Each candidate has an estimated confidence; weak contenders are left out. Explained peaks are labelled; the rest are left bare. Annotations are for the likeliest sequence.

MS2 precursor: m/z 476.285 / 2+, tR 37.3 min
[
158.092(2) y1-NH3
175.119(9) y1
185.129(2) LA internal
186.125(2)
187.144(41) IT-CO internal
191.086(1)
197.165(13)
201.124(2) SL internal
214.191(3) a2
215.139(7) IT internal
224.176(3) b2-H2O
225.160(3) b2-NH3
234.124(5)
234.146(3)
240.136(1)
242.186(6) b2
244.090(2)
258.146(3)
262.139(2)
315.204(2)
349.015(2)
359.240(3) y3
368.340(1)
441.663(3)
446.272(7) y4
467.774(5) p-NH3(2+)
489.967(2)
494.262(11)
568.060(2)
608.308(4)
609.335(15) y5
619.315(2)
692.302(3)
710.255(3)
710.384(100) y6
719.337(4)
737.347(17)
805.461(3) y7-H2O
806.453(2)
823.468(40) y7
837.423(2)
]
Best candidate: KITYSLAR - 99%
Theoretical neutral mass: 950.5549 Da; Intensity explained: 74%; Protein match: GDP-mannose 4,6-dehydratase (rfbD, O67175); Protein positions: 194-201; Organism: Aquifex aeolicus; Residues whose order the peaks leave open: L6-A7

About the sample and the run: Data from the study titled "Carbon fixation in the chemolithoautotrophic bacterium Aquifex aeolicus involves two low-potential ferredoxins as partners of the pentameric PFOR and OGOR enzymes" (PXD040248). Sample: Aquifex aeolicus. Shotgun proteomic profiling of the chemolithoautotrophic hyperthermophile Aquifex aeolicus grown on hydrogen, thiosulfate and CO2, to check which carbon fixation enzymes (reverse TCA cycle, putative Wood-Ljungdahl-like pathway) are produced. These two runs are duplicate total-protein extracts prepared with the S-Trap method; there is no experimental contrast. Recorded for this sample: strain: VF5; material: cells; medium: SME mineral medium with H2/CO2 and thiosulfate; time: late exponential phase; extract: soluble fraction. Digestion: trypsin. The fragmentation method was HCD, and the measurements were made on Q Exactive.